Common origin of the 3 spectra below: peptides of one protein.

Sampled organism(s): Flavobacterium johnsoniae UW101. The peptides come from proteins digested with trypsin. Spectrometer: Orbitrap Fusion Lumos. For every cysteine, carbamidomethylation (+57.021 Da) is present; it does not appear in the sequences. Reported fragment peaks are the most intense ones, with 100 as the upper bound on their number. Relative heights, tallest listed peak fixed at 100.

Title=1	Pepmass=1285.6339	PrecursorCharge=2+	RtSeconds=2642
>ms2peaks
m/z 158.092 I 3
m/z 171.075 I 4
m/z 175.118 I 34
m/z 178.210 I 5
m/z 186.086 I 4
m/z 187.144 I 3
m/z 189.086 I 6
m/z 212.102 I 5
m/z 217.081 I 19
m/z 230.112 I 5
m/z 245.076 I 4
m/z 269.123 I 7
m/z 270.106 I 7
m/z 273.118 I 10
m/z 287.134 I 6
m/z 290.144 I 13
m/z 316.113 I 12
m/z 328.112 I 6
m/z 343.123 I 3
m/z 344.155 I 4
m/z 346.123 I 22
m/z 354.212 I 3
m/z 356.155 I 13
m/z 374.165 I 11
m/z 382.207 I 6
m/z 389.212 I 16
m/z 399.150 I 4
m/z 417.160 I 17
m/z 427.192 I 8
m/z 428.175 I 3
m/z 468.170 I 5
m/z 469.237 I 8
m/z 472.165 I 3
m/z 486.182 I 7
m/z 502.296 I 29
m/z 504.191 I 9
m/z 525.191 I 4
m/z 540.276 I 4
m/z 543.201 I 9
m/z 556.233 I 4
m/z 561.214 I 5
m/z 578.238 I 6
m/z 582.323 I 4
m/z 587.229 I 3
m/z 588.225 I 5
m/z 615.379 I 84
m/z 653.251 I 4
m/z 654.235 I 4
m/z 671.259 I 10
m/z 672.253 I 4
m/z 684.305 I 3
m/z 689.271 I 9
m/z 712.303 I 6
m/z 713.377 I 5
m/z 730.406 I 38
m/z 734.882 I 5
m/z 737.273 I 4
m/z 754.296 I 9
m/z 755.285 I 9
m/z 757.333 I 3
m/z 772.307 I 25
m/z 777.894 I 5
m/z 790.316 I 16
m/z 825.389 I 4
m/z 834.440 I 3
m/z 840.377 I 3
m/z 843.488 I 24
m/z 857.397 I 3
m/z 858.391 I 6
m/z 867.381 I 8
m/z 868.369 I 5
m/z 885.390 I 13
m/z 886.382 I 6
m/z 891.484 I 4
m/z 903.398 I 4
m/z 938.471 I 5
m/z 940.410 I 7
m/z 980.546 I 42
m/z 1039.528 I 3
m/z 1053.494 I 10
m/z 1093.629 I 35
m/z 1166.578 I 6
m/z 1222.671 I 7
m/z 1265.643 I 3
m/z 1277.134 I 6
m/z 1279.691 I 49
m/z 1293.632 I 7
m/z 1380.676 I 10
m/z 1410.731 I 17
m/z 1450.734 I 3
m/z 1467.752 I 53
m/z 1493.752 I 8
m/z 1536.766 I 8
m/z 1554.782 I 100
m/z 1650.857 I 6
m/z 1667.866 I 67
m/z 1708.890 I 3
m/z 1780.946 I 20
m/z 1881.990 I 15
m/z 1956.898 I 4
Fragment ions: [(175.12, "y1 +R"), (290.14, "y2 +D"), (389.21, "y3 +V"), (502.30, "y4 +L"), (615.38, "y5 +I"), (730.41, "y6 +D"), (843.49, "y7 +L"), (980.55, "y8 +H"), (1093.63, "y9 +L"), (1222.67, "y10 +E"), (1279.69, "y11 +G"), (1410.73, "y12 +M"), (1467.75, "y13 +G"), (1554.78, "y14 +S"), (777.89, "y14++"), (1667.87, "y15 +I"), (834.44, "y15++"), (1780.95, "y16 +I"), (1881.99, "y17 +T"), (217.08, "b2 +TD"), (346.12, "b3 +E"), (417.16, "b4 +A"), (504.19, "b5 +S"), (561.21, "b6 +G"), (689.27, "b7 +Q"), (790.32, "b8 +T"), (903.40, "b9 +I"), (158.09, "y1-NH3"), (273.12, "y2-NH3"), (713.38, "y6-NH3"), (1450.73, "y13-NH3"), (1536.77, "y14-H2O"), (1650.86, "y15-NH3"), (328.11, "b3-H2O"), (399.15, "b4-H2O"), (486.18, "b5-H2O"), (543.20, "b6-H2O"), (671.26, "b7-H2O"), (772.31, "b8-H2O"), (885.39, "b9-H2O"), (886.38, "b9-NH3"), (189.09, "a2"), (186.09, "int GQ"), (212.10, "int QT-H2O"), (230.11, "int QT"), (245.08, "int DE"), (269.12, "int GQT-H2O"), (287.13, "int GQT"), (316.11, "int DEA"), (344.16, "int ASGQ"), (374.17, "int SGQT")]
Suggested sequence: TDEASGQTIISGMGELHLDILVDR, probability 99%

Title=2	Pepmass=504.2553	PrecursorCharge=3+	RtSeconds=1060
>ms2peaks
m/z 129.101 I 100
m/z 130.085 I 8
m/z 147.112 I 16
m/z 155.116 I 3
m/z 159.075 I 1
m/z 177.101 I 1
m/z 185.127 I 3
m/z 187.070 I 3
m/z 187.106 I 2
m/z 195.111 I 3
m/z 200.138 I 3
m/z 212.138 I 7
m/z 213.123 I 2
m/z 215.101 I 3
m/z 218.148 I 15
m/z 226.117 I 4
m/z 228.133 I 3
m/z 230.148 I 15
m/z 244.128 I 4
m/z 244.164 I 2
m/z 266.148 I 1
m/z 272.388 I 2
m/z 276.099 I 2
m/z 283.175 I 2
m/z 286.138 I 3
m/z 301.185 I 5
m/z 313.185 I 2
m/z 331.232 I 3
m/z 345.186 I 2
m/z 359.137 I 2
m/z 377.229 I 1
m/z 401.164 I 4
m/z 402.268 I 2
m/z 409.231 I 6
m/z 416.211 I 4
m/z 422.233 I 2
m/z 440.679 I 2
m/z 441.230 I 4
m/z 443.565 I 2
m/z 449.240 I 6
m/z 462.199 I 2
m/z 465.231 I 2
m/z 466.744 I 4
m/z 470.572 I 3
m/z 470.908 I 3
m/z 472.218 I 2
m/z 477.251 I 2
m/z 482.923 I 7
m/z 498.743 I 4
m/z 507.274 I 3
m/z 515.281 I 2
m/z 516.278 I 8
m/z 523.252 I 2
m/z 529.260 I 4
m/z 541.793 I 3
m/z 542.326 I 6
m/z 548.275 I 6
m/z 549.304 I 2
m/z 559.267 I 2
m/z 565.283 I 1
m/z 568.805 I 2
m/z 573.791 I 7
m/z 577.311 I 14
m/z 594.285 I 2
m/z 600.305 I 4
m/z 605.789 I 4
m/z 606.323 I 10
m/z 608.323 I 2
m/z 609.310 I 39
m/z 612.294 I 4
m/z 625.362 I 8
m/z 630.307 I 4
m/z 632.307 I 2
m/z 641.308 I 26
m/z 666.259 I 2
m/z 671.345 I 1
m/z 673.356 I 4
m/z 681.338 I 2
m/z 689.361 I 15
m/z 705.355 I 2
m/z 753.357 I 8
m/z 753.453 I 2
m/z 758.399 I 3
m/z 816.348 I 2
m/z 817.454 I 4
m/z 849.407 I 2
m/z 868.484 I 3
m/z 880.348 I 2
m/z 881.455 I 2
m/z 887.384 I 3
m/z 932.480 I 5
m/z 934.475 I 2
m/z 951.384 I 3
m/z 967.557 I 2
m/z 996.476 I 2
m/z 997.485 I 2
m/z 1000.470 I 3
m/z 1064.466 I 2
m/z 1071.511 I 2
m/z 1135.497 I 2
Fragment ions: [(147.11, "y1 +K"), (218.15, "y2 +A"), (331.23, "y3 +L"), (402.27, "y4 +A"), (549.30, "y5 +M[+15.9949]"), (606.32, "y6 +G"), (753.36, "y7 +M[+15.9949]"), (881.46, "y8 +K"), (441.23, "y8++"), (996.48, "y9 +D"), (498.74, "y9++"), (548.28, "y10++ +V"), (605.79, "y11++ +D"), (641.31, "y12++ +A"), (705.36, "y13++ +K"), (470.57, "y13+++"), (230.15, "b2 +TK"), (301.19, "b3 +A"), (416.21, "b4 +D"), (515.28, "b5 +V"), (630.31, "b6 +D"), (758.40, "b7 +K"), (129.10, "y1-H2O"), (130.09, "y1-NH3"), (200.14, "y2-H2O"), (542.33, "y6-CH4SO"), (689.36, "y7-CH4SO"), (817.45, "y8-CH4SO"), (409.23, "y8-CH4SO++"), (932.48, "y9-CH4SO"), (466.74, "y9-CH4SO++"), (516.28, "y10-CH4SO++"), (573.79, "y11-CH4SO++"), (609.31, "y12-CH4SO++"), (632.31, "y12-H2O++"), (673.36, "y13-CH4SO++"), (212.14, "b2-H2O"), (213.12, "b2-NH3"), (283.18, "b3-H2O"), (612.29, "b6-H2O"), (482.92, "precursor-CH4SO+++"), (276.10, "int GM[+15.9949]A"), (286.14, "int ADV"), (401.16, "int ADVD"), (470.91, "y13+++ 13C"), (997.49, "y9 13C")]
Suggested sequence: TKADVDKM[+15.9949]GM[+15.9949]ALAK, probability 99%

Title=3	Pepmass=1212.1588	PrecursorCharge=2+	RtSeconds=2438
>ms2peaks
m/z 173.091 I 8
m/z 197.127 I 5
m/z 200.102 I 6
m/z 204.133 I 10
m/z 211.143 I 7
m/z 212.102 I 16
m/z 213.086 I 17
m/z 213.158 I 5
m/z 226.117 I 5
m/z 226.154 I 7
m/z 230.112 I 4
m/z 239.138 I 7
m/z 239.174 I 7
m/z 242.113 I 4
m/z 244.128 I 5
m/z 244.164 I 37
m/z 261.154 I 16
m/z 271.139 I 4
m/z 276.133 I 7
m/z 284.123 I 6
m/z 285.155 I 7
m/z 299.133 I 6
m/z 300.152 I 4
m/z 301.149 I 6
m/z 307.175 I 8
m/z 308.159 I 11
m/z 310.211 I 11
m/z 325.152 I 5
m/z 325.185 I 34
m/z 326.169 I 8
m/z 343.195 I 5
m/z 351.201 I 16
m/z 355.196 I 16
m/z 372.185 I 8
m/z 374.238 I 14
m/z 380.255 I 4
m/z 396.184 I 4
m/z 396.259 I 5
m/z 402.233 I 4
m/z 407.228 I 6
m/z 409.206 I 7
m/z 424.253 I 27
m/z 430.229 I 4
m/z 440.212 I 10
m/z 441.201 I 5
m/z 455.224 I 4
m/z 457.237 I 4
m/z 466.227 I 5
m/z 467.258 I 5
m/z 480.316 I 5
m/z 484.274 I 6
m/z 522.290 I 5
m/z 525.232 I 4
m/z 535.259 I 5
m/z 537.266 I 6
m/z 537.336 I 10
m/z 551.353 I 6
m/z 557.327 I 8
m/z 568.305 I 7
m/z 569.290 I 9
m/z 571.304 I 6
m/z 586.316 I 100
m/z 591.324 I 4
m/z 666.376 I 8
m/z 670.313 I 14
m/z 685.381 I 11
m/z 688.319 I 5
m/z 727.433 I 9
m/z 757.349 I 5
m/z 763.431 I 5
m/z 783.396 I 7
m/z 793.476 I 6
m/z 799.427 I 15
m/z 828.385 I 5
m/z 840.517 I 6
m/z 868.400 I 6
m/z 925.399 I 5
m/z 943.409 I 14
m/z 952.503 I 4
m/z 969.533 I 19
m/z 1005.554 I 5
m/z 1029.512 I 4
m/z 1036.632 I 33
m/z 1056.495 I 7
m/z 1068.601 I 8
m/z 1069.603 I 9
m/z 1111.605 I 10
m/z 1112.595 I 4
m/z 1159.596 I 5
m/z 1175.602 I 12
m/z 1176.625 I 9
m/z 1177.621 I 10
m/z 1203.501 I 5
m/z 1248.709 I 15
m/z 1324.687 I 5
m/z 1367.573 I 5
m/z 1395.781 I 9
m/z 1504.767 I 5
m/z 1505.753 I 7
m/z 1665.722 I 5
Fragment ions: [(244.16, "y2 +PK"), (557.33, "y5 +AIE"), (727.43, "y7 +GI"), (840.52, "y8 +I"), (1036.63, "y10 +PV"), (1248.71, "y12 +PD"), (1395.78, "y13 +F"), (212.10, "b2 +NP"), (325.19, "b3 +I"), (424.25, "b4 +V"), (537.34, "b5 +L"), (666.38, "b6 +E"), (1175.60, "b10"), (226.15, "y2-H2O"), (355.20, "y3-H2O"), (307.18, "b3-H2O"), (308.16, "b3-NH3"), (407.23, "b4-NH3"), (1111.61, "b10-CH4SO"), (783.40, "b14-H2O++"), (396.26, "a4"), (310.21, "int PIV"), (409.21, "int PDPV"), (480.32, "int PVIGI"), (522.29, "int PDPVI"), (551.35, "int PVIGIA")]
Suggested sequence: NPIVLESM[+15.9949]KFPDPVIGIAIEPK, probability 99%

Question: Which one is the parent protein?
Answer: Elongation factor G (fusA, A5FMY3).

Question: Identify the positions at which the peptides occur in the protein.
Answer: NPIVLESMKFPDPVIGIAIEPK (413-434), TKADVDKMGMALAK (435-448), TDEASGQTIISGMGELHLDILVDR (460-483).

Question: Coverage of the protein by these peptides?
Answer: Of 718 residues, they cover 60 (8%).